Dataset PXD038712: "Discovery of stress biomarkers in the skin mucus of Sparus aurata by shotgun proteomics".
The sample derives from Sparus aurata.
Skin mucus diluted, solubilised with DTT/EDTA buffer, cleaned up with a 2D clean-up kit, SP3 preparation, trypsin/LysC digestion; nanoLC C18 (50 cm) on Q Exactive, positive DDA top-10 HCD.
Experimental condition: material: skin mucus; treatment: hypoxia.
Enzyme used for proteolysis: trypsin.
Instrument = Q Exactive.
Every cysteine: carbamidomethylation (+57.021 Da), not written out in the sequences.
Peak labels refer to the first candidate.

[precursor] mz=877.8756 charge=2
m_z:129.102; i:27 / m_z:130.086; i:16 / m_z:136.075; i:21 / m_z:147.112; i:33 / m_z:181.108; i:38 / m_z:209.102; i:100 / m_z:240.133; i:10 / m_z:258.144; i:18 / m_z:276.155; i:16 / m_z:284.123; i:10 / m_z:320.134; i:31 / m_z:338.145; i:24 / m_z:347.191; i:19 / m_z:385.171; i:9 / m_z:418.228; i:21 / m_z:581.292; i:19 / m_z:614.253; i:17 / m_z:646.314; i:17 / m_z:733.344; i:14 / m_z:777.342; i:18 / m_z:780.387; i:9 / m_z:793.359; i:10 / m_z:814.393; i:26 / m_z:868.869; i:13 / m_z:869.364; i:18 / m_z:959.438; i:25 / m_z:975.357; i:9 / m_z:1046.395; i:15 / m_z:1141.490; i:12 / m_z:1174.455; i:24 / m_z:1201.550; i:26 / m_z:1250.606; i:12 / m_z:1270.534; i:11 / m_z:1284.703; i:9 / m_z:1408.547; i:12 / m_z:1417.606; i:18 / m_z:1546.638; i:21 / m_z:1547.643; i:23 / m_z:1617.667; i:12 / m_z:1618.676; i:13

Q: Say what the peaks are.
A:
- y1 +K, 147.112
- y2 +E, 276.155
- y3 +A, 347.191
- y4 +A, 418.228
- y5 +Y, 581.292
- y7 +AQ, 780.387
- y10 +SNC, 1141.490
- y11 +E, 1270.534
- y12 +F, 1417.606
- y13 +E, 1546.638
- y14 +A, 1617.667
- b2 +HA, 209.102
- b3 +E, 338.145
- b5 +FE, 614.253
- b8 +SNC, 975.357
- b9 +A, 1046.395
- b10 +Q, 1174.455
- b12 +YA, 1408.547
- y1-H2O, 129.102
- y1-NH3, 130.086
- y2-H2O, 258.144
- b3-H2O, 320.134
- a2, 181.108
- prec-H2O^2, 868.869
- prec-NH3^2, 869.364
- immonium Y, 136.075
- y13 13C, 1547.643
- y14 13C, 1618.676

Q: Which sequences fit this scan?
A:
1) HAEFESNCAQYAAEK, probability 0.99
Another precursor seems to contribute: KGEAAEVEPAAETSSDTPESPSSNNK/3 at m/z 878.07, with y6 646.314, y7 733.344, b8 814.393, y9 959.438